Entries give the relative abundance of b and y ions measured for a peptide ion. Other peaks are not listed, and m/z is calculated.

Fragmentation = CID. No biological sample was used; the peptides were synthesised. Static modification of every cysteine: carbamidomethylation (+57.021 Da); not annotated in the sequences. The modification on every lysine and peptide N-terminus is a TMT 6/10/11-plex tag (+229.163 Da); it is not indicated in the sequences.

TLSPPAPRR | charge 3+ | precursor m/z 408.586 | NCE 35
175.119 [23.0] "y(1)" / 214.640 [11.0] "y(3)^2+" /
250.159 [1.0] "y(4)^2+" / 298.685 [10.0] "y(5)^2+" /
331.218 [7.0] "b(1)" / 347.211 [51.0] "y(6)^2+" /
390.727 [14.0] "y(7)^2+" / 428.273 [33.0] "y(3)" /
444.302 [18.0] "b(2)" / 447.268 [5.0] "y(8)^2+" /
499.310 [12.0] "y(4)" / 525.319 [28.0] "b(8)^2+" /
531.334 [100.0] "b(3)" / 596.363 [26.0] "y(5)" /
693.415 [4.0] "y(6)" / 796.477 [5.0] "b(6)"

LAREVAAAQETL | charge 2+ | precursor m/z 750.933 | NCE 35
233.150 [2.0] "y(2)" / 343.254 [3.0] "b(1)" /
414.291 [2.0] "b(2)" / 435.274 [4.0] "b(6)^2+" /
470.793 [7.0] "b(7)^2+" / 490.251 [2.0] "y(4)" /
506.311 [8.0] "b(8)^2+" / 561.288 [2.0] "y(5)" /
570.393 [41.0] "b(3)" / 579.809 [1.0] "y(11)^2+" /
634.862 [100.0] "b(10)^2+" / 685.385 [51.0] "b(11)^2+" /
699.435 [5.0] "b(4)" / 703.362 [2.0] "y(7)" /
798.503 [6.0] "b(5)" / 869.541 [10.0] "b(6)" /
940.578 [13.0] "b(7)" / 1011.615 [17.0] "b(8)" /
1087.574 [1.0] "y(10)" / 1139.673 [12.0] "b(9)" /
1158.611 [4.0] "y(11)" / 1268.716 [7.0] "b(10)"

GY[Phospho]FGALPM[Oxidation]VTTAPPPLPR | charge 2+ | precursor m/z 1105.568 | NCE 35
482.309 [3.0] "y(4)" / 530.221 [4.0] "b(2)" /
579.361 [6.0] "y(5)" / 676.414 [100.0] "y(6)" /
677.290 [29.0] "b(3)" / 734.311 [6.0] "b(4)" /
747.451 [15.0] "y(7)" / 805.348 [27.0] "b(5)" /
848.499 [11.0] "y(8)" / 918.432 [95.0] "b(6)" /
949.547 [15.0] "y(9)" / 1015.485 [4.0] "b(7)" /
1048.615 [8.0] "y(10)" / 1162.521 [3.0] "b(8)" /
1195.650 [1.0] "y(11)" / 1261.589 [7.0] "b(9)" /
1292.703 [59.0] "y(12)" / 1405.787 [9.0] "y(13)" /
1476.824 [2.0] "y(14)" / 1533.846 [4.0] "y(15)" /
1534.721 [14.0] "b(12)" / 1680.914 [3.0] "y(16)" /
1938.964 [4.0] "b(16)"

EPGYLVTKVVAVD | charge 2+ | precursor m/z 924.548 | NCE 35
359.213 [17.0] "b(1)" / 513.287 [1.0] "b(3)" /
530.334 [2.0] "y(8)^2+" / 673.908 [22.0] "b(8)^2+" /
676.350 [5.0] "b(4)" / 723.442 [30.0] "b(9)^2+" /
745.445 [1.0] "y(12)^2+" / 772.976 [67.0] "b(10)^2+" /
789.434 [6.0] "b(5)" / 808.495 [100.0] "b(11)^2+" /
858.029 [79.0] "b(12)^2+" / 859.545 [5.0] "y(6)" /
888.503 [6.0] "b(6)" / 960.593 [7.0] "y(7)" /
989.551 [3.0] "b(7)" / 1059.661 [6.0] "y(8)" /
1172.745 [4.0] "y(9)" / 1335.808 [1.0] "y(10)" /
1489.883 [21.0] "y(12)"

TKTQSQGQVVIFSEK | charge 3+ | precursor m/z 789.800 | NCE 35
331.218 [1.0] "b(1)" / 344.742 [1.0] "b(2)^2+" /
376.276 [16.0] "y(1)" / 459.295 [3.0] "b(4)^2+" /
502.811 [3.0] "b(5)^2+" / 505.318 [10.0] "y(2)" /
566.840 [10.0] "b(6)^2+" / 592.350 [29.0] "y(3)" /
595.351 [7.0] "b(7)^2+" / 659.380 [46.0] "b(8)^2+" /
682.393 [1.0] "y(10)^2+" / 708.914 [63.0] "b(9)^2+" /
739.419 [50.0] "y(4)" / 758.448 [100.0] "b(10)^2+" /
814.990 [34.0] "b(11)^2+" / 852.503 [38.0] "y(5)" /
888.525 [25.0] "b(12)^2+" / 917.582 [2.0] "b(4)" /
932.041 [6.0] "b(13)^2+" / 951.571 [32.0] "y(6)" /
996.562 [14.0] "b(14)^2+" / 1004.614 [3.0] "b(5)" /
1019.091 [3.0] "y(14)^2+" / 1050.640 [10.0] "y(7)" /
1132.673 [2.0] "b(6)" / 1178.698 [2.0] "y(8)" /
1189.694 [1.0] "b(7)" / 1235.720 [4.0] "y(9)" /
1317.753 [2.0] "b(8)" / 1416.821 [2.0] "b(9)" /
1450.810 [1.0] "y(11)" / 1515.890 [2.0] "b(10)"